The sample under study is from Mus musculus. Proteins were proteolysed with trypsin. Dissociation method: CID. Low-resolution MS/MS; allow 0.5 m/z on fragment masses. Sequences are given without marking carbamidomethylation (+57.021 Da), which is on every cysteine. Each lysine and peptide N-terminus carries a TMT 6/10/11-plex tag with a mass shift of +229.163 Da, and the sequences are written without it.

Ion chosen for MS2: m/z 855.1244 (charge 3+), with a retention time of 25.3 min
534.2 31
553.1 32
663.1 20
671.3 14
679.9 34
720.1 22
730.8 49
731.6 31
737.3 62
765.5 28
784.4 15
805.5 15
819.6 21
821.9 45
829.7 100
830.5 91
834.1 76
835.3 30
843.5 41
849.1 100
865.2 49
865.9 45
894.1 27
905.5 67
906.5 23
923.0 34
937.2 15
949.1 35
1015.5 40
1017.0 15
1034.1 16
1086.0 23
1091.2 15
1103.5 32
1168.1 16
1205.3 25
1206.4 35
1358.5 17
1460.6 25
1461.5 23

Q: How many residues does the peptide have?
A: 21 amino acid residues.

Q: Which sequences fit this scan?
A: KAGGTETPSANGEAGGGESAK 99%

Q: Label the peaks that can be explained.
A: 829.7 is b13 2+; 849.1 is precursor-H2O 3+; 834.1 is y7; 905.5 is y8; 737.3 is b11 2+; 730.8 is y14 2+; 865.2 is b14 2+; 1015.5 is b18 2+; 679.9 is b10 2+; 1103.5 is b7; 534.2 is y3; 835.3 is y7 isotope; 765.5 is b12 2+; 894.1 is b15 2+; 1460.6 is y14; 1205.3 is y11; 906.5 is y8 isotope; 1086.0 is b20-NH3 2+ or b20-H2O 2+; 1461.5 is y14 isotope; 720.1 is y5; 663.1 is y4; 1358.5 is b10; 1034.1 is y9; 1091.2 is y10; 671.3 is b10-NH3 2+ or b10-H2O 2+